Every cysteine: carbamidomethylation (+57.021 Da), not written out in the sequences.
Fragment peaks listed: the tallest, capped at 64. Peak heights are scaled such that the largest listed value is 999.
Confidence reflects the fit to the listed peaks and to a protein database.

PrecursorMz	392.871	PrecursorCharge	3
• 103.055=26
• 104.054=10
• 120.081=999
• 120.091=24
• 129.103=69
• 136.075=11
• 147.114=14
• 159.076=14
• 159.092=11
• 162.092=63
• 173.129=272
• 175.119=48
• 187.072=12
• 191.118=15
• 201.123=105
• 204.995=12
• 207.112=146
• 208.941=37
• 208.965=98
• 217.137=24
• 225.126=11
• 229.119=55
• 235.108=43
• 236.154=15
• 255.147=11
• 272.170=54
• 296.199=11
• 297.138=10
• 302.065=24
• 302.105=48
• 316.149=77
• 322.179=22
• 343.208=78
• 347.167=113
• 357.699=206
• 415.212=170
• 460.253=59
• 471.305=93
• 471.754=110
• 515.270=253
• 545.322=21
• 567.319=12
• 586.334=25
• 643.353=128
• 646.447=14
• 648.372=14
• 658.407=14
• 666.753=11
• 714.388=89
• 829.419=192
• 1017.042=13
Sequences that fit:
1. FSLDAGDKAPR - 99%
Modified residues: none | Molecular formula: C51H81N15O17 | Monoisotopic mass: 1175.5935 Da | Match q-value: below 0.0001 | Species: Liquorilactobacillus hordei | Order not fixed by the main ion series: none
Marked peaks:
120.081 → Imm-F
159.076 → internal-DA-CO
173.129 → internal-SL-CO
175.119 → y1
187.072 → internal-DA
201.123 → internal-SL
207.112 → a2
229.119 → internal-LD
235.108 → b2
236.154 → y4++
255.147 → y2-NH3
272.170 → y2
316.149 → internal-SLD
322.179 → y6++
343.208 → y3
357.699 → y7++
415.212 → y8++
471.305 → y4
471.754 → y9++
515.270 → y10++
586.334 → y5
643.353 → y6
714.388 → y7
829.419 → y8

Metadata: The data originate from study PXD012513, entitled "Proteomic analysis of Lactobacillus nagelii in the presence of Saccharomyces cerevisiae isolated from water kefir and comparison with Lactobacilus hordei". The protein sample was treated with trypsin for digestion. Setup: Q Exactive HF, HCD.